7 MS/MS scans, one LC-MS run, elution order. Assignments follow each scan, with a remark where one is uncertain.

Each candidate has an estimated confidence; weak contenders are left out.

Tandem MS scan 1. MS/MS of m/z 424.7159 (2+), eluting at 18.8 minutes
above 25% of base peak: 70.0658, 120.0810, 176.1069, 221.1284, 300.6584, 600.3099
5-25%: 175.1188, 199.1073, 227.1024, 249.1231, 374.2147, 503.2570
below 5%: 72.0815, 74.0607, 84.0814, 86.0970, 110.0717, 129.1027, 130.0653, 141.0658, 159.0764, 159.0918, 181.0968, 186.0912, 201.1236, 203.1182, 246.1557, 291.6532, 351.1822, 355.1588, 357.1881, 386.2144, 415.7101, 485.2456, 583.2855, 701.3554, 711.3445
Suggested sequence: FTPEQAR
Probability: 98%
Other candidates: -
Formula: C37H57N11O12
Calculated mass: 847.4188 Da
Residues the ladder does not order: none
Annotated peaks:
ion	m/z
imm(P)	70.0658
imm(T)	74.0607
imm(F)	120.0810
y1	175.1188
int(TP-H2O)	181.0968
int(TP)	199.1073
a2	221.1284
int(PE)	227.1024
y2	246.1557
b2	249.1231
y5-H2O(2+)	291.6532
y5(2+)	300.6584
y6(2+)	351.1822
int(PEQ)	355.1588
y3-NH3	357.1881
y3	374.2147
precursor-H2O(2+)	415.7101
y4-H2O	485.2456
y4	503.2570
y5-NH3	583.2855
y5	600.3099
y6	701.3554

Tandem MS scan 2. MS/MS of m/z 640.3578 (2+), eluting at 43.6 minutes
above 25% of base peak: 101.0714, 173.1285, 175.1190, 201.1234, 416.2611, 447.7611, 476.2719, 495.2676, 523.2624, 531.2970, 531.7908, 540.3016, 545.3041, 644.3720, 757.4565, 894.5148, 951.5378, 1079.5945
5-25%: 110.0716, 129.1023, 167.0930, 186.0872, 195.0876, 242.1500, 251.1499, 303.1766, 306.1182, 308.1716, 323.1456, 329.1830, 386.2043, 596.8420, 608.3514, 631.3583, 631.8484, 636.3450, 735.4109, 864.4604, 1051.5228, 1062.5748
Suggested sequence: SLQGHIVELQR
Probability: 99%
Other candidates: -
Formula: C55H94N18O17
Calculated mass: 1278.7044 Da
Residues the ladder does not order: none
Annotated peaks:
ion	m/z
imm(Q)	101.0714
imm(H)	110.0716
int(GH-CO)	167.0930
a2	173.1285
y1	175.1190
int(QG)	186.0872
int(GH)	195.0876
b2	201.1234
int(LQ)	242.1500
int(HI)	251.1499
y2	303.1766
int(GHI)	308.1716
int(QGH)	323.1456
b3	329.1830
b4	386.2043
y3	416.2611
y7(2+)	447.7611
y8(2+)	476.2719
a5	495.2676
b5	523.2624
y9-H2O(2+)	531.2970
y9-NH3(2+)	531.7908
y9(2+)	540.3016
y4	545.3041
y10(2+)	596.8420
a6	608.3514
precursor-H2O(2+)	631.3583
precursor-NH3(2+)	631.8484
b6	636.3450
y5	644.3720
b7	735.4109
y6	757.4565
b8	864.4604
y7	894.5148
y8	951.5378
y9-NH3	1062.5748
y9	1079.5945

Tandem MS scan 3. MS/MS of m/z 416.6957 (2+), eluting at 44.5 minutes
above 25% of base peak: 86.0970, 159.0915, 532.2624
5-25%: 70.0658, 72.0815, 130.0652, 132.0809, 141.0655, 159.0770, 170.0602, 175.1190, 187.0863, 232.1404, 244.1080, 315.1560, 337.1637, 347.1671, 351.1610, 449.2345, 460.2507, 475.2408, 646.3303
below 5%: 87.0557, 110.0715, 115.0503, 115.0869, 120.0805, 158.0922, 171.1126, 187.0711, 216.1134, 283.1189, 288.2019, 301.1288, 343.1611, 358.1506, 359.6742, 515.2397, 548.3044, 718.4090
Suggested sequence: no peptide assigned

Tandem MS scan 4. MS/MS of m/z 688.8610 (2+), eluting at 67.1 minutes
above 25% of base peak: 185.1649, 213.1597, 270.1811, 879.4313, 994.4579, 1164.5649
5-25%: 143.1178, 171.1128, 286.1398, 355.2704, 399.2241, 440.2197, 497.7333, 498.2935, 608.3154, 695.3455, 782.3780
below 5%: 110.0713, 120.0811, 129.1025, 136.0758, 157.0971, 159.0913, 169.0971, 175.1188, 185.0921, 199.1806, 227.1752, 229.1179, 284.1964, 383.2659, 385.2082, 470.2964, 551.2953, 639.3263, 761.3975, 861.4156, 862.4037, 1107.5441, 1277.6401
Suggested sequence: not identified

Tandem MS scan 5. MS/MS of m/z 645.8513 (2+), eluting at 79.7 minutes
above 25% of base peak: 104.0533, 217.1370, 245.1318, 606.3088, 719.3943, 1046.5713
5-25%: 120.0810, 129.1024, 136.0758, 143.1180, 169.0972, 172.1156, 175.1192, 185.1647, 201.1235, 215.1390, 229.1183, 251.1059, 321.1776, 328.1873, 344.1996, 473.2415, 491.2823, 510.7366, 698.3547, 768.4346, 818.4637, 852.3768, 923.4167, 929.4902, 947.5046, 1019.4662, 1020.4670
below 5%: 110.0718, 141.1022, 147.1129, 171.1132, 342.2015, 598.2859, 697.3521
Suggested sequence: no confident match

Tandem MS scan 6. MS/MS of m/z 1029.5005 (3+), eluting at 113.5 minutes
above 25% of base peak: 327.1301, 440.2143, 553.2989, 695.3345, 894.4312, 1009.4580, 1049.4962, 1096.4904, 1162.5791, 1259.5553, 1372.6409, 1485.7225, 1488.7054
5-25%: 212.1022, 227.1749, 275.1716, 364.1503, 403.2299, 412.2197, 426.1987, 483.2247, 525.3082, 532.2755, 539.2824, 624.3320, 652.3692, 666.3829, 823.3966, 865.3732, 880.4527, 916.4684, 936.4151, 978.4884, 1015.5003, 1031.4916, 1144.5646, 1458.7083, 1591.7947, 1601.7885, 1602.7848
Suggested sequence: not identified

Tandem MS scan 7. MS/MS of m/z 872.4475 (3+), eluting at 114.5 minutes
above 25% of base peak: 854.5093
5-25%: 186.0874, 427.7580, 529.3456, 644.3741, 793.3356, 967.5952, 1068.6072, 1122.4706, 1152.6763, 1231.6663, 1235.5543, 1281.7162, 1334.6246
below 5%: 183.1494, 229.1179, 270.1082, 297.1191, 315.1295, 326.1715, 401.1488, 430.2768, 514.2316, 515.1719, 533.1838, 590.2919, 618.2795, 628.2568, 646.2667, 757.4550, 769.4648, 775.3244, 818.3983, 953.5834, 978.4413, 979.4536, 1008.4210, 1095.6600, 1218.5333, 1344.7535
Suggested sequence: unknown

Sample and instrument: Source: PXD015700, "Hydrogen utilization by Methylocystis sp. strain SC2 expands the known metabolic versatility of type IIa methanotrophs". Species of origin: Methylocystis hydrogenophila. Digestion: trypsin. The measurements were made on Q Exactive.